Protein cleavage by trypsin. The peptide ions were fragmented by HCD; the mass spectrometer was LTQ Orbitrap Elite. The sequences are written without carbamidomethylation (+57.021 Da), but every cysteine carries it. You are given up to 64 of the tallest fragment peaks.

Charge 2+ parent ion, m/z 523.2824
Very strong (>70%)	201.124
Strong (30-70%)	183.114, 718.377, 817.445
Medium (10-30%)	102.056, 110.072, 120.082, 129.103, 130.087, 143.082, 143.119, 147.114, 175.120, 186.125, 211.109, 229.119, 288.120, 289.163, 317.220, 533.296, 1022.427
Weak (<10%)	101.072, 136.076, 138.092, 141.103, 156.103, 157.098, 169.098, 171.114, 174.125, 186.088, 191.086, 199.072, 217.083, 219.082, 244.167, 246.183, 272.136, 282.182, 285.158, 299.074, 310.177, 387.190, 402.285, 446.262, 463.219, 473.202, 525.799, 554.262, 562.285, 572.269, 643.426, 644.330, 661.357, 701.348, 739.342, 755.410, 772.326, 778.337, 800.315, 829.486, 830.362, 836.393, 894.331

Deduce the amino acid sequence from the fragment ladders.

The precursor appears at m/z 523.2824 with charge 2+; its neutral mass is 1044.550 Da.

Here is the y series, read from the C-terminus and starting from water plus a proton (19.018):
y1 147.114: +128.096 = K
y2 246.183: +99.069 = V
y3 317.220: +71.037 = A
y4 446.262: +129.042 = E
y5 533.296: +87.034 = S
y6 661.357: +128.061 = Q
y7 718.377: +57.020 = G
y8 817.445: +99.068 = V
From the final y ion to the full peptide (MH+): 228.11 = a gap (could be D + L/I, or E + V, or M + P, in either order)

What the steps support is <228.11>VGQSEAVK; they leave the rest open.

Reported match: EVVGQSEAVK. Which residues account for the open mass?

EV weighs 228.111, for the gap of 228.11.
The peptide's calculated mass is 1044.545 Da.

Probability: 99%
Interpreted peaks: imm. Q 101.072 | a1 102.056 | y1-18 129.103 | y1-17 130.087 | int AV-28 143.119 | y1 147.114 | int VG 157.098 | int AV 171.114 | int GQ 186.088 | int SE-18 199.072 | a2 201.124 | b2-18 211.109 | int SE 217.083 | b2 229.119 | y2 246.183 | int VGQ 285.158 | int SEA 288.120 | b3-18 310.177 | y3 317.220 | int SEAV 387.190 | y4 446.262 | y5 533.296 | y6-17 644.330 | y6 661.357 | y7-17 701.348 | y7 718.377 | y8 817.445